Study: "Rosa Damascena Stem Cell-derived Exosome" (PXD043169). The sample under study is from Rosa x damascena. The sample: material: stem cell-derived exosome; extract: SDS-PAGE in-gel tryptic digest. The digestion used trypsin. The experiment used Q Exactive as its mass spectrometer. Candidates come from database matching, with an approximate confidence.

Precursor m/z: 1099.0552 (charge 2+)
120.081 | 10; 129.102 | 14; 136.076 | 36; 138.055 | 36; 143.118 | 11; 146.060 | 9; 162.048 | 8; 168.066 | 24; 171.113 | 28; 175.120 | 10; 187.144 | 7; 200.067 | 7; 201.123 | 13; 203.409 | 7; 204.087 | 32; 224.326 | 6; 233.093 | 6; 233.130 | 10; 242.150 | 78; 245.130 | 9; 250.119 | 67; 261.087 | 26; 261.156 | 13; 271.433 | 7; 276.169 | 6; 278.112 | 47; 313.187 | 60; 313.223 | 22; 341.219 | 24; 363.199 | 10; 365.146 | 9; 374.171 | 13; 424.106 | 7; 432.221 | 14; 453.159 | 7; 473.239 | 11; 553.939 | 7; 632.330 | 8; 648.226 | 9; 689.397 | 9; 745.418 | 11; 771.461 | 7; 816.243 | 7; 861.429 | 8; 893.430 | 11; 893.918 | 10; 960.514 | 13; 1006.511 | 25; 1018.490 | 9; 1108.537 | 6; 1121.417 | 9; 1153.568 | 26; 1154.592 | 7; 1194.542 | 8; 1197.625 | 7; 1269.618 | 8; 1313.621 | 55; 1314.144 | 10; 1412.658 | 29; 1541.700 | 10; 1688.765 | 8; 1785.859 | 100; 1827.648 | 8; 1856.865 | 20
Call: VAAVAPFEVC(cam)FSTENVLSTR - 0.99
Precursor error: +3.3 ppm
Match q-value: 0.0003
Observed mass: 2196.096 Da
Identified fragments:
120.081  imm. F
143.118  a2
171.113  b2
175.120  y1
201.123  int(LS)
242.150  b3
245.130  int(PF)
276.169  y2
313.187  int(AAVA)
313.223  a4
341.219  b4
363.199  y3
374.171  int(PFE)
473.239  int(PFEV)
689.397  y6
893.430  y15 2+
1006.511  y9
1153.568  y10
1313.621  y11
1412.658  y12
1541.700  y13
1688.765  y14
1785.859  y15
1856.865  y16